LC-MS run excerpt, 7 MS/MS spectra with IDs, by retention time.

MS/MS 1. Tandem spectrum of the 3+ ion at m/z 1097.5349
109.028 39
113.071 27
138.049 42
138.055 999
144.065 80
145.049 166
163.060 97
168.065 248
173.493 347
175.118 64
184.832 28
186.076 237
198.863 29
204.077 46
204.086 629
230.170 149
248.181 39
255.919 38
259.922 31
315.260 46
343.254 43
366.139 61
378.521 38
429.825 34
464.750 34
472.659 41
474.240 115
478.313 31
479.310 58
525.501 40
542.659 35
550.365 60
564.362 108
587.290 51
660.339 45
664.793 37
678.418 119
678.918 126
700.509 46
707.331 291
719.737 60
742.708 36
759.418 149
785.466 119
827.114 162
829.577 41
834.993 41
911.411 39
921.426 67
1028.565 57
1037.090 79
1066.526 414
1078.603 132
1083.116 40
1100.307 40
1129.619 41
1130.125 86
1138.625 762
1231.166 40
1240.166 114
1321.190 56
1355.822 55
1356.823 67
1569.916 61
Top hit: [+229.1629]-IK[+229.1629]QEGILDVDGASN[+1216.4229]R with an M+1 precursor
ID confidence: fairly high, 90%
Explained intensity: 61%; Neutral mass: 3289.583 Da (M+1 peak)
Annotation:
138.055	ox HexNAc fragment
144.065	ox HexNAc fragment
168.065	ox HexNAc-2H2O
175.118	y1
186.076	ox HexNAc-H2O
204.086	ox HexNAc
230.170	whole tag
315.260	a1
343.254	b1
366.139	ox HexHexNAc
479.310	b4^2+
564.362	b6^2+
678.418	b8^2+
678.918	b8^2+ iso1
700.509	b2
759.418	Y1^3+
785.466	b10^2+
827.114	Y2^3+
1037.090	Y0^2+
1138.625	Y1^2+
1240.166	Y2^2+
1321.190	Y3^2+
1355.822	b8
1356.823	b8 iso1
1569.916	b10

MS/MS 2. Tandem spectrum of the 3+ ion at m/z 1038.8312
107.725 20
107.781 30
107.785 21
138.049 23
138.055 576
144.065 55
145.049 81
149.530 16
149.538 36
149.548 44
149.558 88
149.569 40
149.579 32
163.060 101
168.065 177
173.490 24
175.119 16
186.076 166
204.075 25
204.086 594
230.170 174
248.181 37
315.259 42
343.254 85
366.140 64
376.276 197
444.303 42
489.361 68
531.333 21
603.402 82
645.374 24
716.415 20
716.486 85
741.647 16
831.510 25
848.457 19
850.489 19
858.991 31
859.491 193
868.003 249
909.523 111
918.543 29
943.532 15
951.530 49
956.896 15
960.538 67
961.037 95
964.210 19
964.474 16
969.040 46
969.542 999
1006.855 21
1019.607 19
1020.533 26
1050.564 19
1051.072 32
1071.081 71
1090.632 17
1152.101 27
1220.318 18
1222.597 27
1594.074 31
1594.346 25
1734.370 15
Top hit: [+229.1629]-ITSN[+1378.4757]ATSDLNIK[+229.1629] with an M+1 precursor
ID confidence: fairly high, 90%
Explained intensity: 71%; Neutral mass: 3113.472 Da (M+1 peak)
Annotation:
138.055	ox HexNAc fragment
144.065	ox HexNAc fragment
168.065	ox HexNAc-2H2O
186.076	ox HexNAc-H2O
204.086	ox HexNAc
230.170	whole tag
315.259	a1
343.254	b1
366.140	ox HexHexNAc
376.276	y1
444.303	b2
489.361	y2
531.333	b3
603.402	y3
645.374	b4
716.415	b5
716.486	y4
831.510	y5
868.003	Y0^2+
918.543	y6
969.542	Y1^2+
1071.081	Y2^2+
1090.632	y8
1152.101	Y3^2+

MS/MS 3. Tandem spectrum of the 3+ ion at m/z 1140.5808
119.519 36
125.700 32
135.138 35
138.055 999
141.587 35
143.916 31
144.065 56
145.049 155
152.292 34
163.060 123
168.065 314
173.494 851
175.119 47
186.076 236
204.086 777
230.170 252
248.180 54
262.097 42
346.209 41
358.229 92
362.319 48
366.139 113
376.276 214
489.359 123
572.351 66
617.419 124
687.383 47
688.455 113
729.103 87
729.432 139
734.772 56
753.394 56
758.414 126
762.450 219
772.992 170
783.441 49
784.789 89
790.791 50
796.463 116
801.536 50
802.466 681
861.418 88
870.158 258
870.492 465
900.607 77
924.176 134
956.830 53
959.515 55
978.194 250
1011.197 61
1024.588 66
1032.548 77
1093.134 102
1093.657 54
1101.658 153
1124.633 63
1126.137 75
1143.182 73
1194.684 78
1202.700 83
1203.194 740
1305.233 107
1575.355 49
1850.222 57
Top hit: [+229.1629]-QAN[+1216.4229]DTAK[+229.1629]DVLAQIK[+229.1629] with an M+1 precursor
ID confidence: fairly high, 90%
Explained intensity: 63%; Neutral mass: 3418.721 Da (M+1 peak)
Annotation:
138.055	ox HexNAc fragment
144.065	ox HexNAc fragment
168.065	ox HexNAc-2H2O
186.076	ox HexNAc-H2O
204.086	ox HexNAc
230.170	whole tag
358.229	b1
366.139	ox HexHexNAc
376.276	y1
489.359	y2
617.419	y3
688.455	y4
734.772	Y0^3+
772.992	y10^2+
801.536	y5
802.466	Y1^3+
870.158	Y2^3+
870.492	Y2^3+ iso1
900.607	y6
924.176	Y3^3+
978.194	Y4^3+
1101.658	Y0^2+
1203.194	Y1^2+

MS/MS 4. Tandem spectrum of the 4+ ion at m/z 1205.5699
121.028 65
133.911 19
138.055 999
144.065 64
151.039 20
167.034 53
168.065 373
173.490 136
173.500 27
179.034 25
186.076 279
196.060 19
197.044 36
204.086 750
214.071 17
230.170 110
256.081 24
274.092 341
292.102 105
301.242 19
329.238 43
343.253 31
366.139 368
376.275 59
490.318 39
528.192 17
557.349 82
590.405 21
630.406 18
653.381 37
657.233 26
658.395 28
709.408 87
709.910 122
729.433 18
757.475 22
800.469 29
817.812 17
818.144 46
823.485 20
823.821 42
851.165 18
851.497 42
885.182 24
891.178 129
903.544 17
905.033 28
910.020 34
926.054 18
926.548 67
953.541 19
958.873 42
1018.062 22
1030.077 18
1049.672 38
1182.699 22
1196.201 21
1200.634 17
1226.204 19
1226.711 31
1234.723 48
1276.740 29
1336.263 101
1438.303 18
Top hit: [+229.1629]-LSVYK[+229.1629]PLAGNNSLYGGK[+229.1629], glycosylated (about 2351 Da of glycan, composition uncertain)
ID confidence: fairly high, 90%
Neutral mass: 4818.250 Da
Annotation:
138.055	ox HexNAc fragment
144.065	ox HexNAc fragment
168.065	ox HexNAc-2H2O
186.076	ox HexNAc-H2O
204.086	ox HexNAc
230.170	whole tag
343.253	b1
366.139	ox HexHexNAc
376.275	y1
490.318	y3
528.192	ox Hex2HexNAc
630.406	b7^2+
653.381	y4
709.408	y16^3+
823.485	Y0^3+
823.821	Y0^3+ iso1
891.178	Y1^3+
958.873	Y2^3+
1049.672	b5
1234.723	Y0^2+
1336.263	Y1^2+

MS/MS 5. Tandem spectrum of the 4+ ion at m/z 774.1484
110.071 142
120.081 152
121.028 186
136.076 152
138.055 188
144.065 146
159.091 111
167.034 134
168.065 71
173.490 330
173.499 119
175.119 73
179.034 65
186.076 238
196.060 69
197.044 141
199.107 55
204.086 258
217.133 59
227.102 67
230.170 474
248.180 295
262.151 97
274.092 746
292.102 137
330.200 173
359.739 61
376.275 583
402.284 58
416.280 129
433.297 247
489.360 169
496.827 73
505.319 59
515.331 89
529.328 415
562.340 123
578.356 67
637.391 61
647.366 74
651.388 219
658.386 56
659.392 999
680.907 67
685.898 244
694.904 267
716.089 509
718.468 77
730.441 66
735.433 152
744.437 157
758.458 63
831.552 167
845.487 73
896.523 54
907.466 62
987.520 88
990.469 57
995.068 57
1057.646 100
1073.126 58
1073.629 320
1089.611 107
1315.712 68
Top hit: [+229.1629]-MK[+229.1629]IPEPFS[+947.3230]VPEGK[+229.1629]
ID confidence: fairly high, 90%
Explained intensity: 71%; Neutral mass: 3092.564 Da
Annotation:
120.081	Imm-F
138.055	ox HexNAc fragment
144.065	ox HexNAc fragment
168.065	ox HexNAc-2H2O
186.076	ox HexNAc-H2O
199.107	internal-PE-CO
204.086	ox HexNAc
227.102	internal-PE
230.170	whole tag
274.092	ox NeuAc-H2O
292.102	ox NeuAc
330.200	y4^2+
359.739	b2^2+
376.275	y1
416.280	b3^2+
433.297	y2
529.328	b5^2+
562.340	y3
651.388	b7^2+
659.392	y4
685.898	b8-H2O^2+
694.904	b8^2+
716.089	Y0^3+
718.468	b2
735.433	b9-H2O^2+
744.437	b9^2+
758.458	y5
831.552	b3
845.487	y6
1057.646	b5
1073.629	Y0^2+
1089.611	y8
1315.712	y10

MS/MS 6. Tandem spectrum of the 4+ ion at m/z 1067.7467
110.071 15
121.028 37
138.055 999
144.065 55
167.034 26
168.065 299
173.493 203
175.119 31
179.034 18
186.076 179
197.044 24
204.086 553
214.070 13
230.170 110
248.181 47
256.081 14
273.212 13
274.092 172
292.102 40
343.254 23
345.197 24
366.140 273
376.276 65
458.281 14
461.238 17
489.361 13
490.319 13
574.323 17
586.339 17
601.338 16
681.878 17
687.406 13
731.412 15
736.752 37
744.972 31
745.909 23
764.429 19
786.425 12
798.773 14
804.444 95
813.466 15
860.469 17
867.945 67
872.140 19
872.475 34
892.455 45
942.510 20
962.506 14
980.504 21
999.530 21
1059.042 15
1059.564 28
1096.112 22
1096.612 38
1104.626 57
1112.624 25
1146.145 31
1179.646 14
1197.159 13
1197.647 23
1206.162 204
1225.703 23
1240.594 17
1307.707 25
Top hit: [+229.1629]-DLQNLEGILHQVENK[+229.1629] plus an N-glycan near 2060 Da; its composition is open
ID confidence: fairly high, 90%
Neutral mass: 4266.958 Da
Annotation:
110.071	Imm-H
138.055	ox HexNAc fragment
144.065	ox HexNAc fragment
168.065	ox HexNAc-2H2O
186.076	ox HexNAc-H2O
204.086	ox HexNAc
230.170	whole tag
274.092	ox NeuAc-H2O
292.102	ox NeuAc
345.197	b1
366.140	ox HexHexNAc
376.276	y1
458.281	b2
490.319	y2
586.339	b3
681.878	b10^2+
736.752	Y0^3+
745.909	b11^2+
804.444	Y1^3+
813.466	b5
872.140	Y2^3+
872.475	Y2^3+ iso1
942.510	b6
999.530	b7
1104.626	Y0^2+
1112.624	b8
1206.162	Y1^2+
1225.703	b9
1307.707	Y2^2+

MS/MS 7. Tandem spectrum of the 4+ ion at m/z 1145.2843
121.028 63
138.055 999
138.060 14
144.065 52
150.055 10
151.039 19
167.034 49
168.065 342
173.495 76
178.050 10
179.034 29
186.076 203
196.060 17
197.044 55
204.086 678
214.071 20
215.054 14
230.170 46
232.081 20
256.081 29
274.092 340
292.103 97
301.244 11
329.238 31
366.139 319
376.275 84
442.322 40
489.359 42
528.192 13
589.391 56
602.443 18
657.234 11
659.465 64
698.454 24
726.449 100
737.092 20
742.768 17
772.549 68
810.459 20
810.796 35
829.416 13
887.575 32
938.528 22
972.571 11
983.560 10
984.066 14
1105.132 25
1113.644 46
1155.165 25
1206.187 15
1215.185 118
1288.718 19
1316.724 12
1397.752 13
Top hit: [+229.1629]-VIFHPDNSTVDIGLIK[+229.1629] plus an N-glycan near 2352 Da; its composition is open
ID confidence: fairly high, 90%
Neutral mass: 4577.108 Da
Annotation:
138.055	ox HexNAc fragment
144.065	ox HexNAc fragment
168.065	ox HexNAc-2H2O
186.076	ox HexNAc-H2O
204.086	ox HexNAc
230.170	whole tag
274.092	ox NeuAc-H2O
292.103	ox NeuAc
301.244	a1
329.238	b1
366.139	ox HexHexNAc
376.275	y1
442.322	b2
489.359	y2
528.192	ox Hex2HexNAc
589.391	b3
602.443	y3
657.234	ox HexHexNAcNeuAc
659.465	y4
698.454	a4
726.449	b4
742.768	Y0^3+
772.549	y5
887.575	y6
938.528	b6
1113.644	Y0^2+
1215.185	Y1^2+
1316.724	Y2^2+
1397.752	Y3^2+

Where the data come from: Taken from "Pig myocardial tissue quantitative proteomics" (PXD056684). Organism: Sus scrofa domesticus. The sample: strain: Large White; material: myocardial tissue. The protein sample was treated with trypsin for digestion. Fragment spectra were generated by HCD and measured on Orbitrap Fusion.